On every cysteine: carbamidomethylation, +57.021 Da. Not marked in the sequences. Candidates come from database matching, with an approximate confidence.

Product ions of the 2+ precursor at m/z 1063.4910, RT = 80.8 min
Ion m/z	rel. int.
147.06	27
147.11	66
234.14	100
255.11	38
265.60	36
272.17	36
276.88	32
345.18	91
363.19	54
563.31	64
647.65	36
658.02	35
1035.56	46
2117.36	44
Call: LEGGGATGSM(+15.99)GPQGEAFTVESK [0.60]; another sequence or form [0.40]
Precursor neutral mass: 2124.967 Da
Explained peaks: 147.11 is y_1 | 234.14 is y_2 | 345.18 is y_3-H2O | 363.19 is y_3 | 563.31 is y_5

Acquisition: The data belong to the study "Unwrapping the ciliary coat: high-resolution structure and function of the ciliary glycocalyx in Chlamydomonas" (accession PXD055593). Source species: Chlamydomonas reinhardtii. The study characterises the ciliary glycocalyx of Chlamydomonas reinhardtii, whose main component is the mucin-like glycoprotein FMG1B, using cryo-EM, cryo-ET and proteomics, and compares wild type with fmg1b and fmg1a-fmg1b mutants. The runs deposited here are in-source CID LC-MS/MS analyses of isolated cilia from the wild-type strain, used to identify N-glycosites of FMG1B. Sample details: strain: M32; genotype: wild type; material: isolated cilia. The proteins underwent trypsin digestion. Fragmentation was carried out by HCD, with Q Exactive HF as the instrument.